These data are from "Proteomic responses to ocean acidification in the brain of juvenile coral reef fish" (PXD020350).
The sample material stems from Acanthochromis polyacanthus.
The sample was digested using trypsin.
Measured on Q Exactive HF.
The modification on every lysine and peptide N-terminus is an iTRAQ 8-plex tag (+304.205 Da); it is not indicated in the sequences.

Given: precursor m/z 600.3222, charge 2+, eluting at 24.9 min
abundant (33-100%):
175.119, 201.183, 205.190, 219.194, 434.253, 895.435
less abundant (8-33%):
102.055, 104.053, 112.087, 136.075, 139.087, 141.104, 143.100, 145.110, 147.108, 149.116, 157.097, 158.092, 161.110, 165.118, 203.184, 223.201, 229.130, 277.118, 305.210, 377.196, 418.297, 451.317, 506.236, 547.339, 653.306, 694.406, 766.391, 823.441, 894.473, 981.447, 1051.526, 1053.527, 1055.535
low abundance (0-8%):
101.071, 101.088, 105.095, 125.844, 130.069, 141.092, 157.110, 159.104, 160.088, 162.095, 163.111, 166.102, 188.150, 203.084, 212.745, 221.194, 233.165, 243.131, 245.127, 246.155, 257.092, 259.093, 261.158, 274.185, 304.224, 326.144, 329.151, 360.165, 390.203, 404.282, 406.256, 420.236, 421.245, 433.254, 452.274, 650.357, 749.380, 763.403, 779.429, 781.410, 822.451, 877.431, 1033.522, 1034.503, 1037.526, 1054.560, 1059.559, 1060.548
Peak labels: 175.119 y1 +R, 246.155 y2 +A, 377.196 y3 +M, 506.236 y4 +E, 653.306 y5 +F, 766.391 y6 +L, 434.253 b1 +E, 547.339 b2 +L, 694.406 b3 +F, 823.441 b4 +E, 158.092 y1-NH3, 229.130 y2-NH3, 360.165 y3-NH3, 406.256 a1, 390.203 internal LFE, 102.055 E immonium, 104.053 M immonium, 112.087 R-NH3 immonium, 305.210 cleaved tag
Best match: ELFEMAR (prob. 99%)
Modified residues: only the fixed ones
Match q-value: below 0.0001
Order taken from the database: none